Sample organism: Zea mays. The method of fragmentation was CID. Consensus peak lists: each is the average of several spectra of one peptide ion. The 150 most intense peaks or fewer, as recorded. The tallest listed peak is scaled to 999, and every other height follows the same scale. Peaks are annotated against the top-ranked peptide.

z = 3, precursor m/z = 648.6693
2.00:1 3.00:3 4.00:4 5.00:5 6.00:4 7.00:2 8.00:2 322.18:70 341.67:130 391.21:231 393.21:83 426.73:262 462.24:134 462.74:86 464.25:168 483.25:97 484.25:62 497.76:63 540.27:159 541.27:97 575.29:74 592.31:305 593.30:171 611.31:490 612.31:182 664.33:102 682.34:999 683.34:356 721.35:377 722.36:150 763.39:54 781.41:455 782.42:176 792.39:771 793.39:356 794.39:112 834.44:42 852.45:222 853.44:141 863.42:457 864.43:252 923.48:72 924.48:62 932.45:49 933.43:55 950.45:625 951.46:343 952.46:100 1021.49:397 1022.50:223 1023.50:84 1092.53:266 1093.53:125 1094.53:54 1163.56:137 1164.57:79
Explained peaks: 322.18 = y2 +FR; 393.21 = y3 +A; 464.25 = y4 +A; 592.31 = y5 +Q; 721.35 = y6 +E; 792.39 = y7 +A; 863.42 = y8 +A; 950.45 = y9 +S; 1021.49 = y10 +A; 1092.53 = y11 +A; 1163.56 = y12 +A; 483.25 = b6; 540.27 = b7 +G; 611.31 = b8 +A; 682.34 = b9 +A; 781.41 = b10 +V; 852.45 = b11 +A; 923.48 = b12 +A; 575.29 = y5-NH3; 932.45 = y9-H2O; 933.43 = y9-NH3; 664.33 = b9-H2O; 763.39 = b10-H2O; 484.25 = b6 M+1; 541.27 = b7 M+1; 612.31 = b8 M+1; 683.34 = b9 M+1; 722.36 = y6 M+1; 782.42 = b10 M+1; 793.39 = y7 M+1; 794.39 = y7 M+2; 853.44 = b11 M+1; 864.43 = y8 M+1; 924.48 = b12 M+1; 951.46 = y9 M+1; 952.46 = y9 M+2; 1022.50 = y10 M+1; 1023.50 = y10 M+2; 1093.53 = y11 M+1; 1094.53 = y11 M+2; 1164.57 = y12 M+1
Shortlist: {"PTAAAAGAAVAAASAAEQAAFR": "99%"}
Chemical formula: C83H134N26O28
Explained intensity: 89%
Cleavages seen: 15 of 21